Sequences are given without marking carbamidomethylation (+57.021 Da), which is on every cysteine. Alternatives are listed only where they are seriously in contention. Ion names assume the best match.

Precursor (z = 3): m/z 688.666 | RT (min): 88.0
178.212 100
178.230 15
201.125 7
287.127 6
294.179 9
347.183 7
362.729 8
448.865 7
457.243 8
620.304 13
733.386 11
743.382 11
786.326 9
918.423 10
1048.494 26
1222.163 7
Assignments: y2 +FK (294.179) | y3 +Y (457.243) | y4 +Y (620.304) | y5 +I (733.386) | y8 +DEA (1048.494) | b6-H2O (786.326)
Best match: ETK(+114.04)DTDIVDEAIYYFK, 90%
Formula: C93H138N20O33; Monoisotopic mass: 2062.9735 Da; Intensity explained: 30%; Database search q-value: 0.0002; Species: Homo sapiens

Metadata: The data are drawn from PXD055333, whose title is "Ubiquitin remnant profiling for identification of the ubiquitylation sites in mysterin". Taxonomy: Homo sapiens. Digest: trypsin. Instrument: Orbitrap Fusion Lumos (fragmentation by HCD).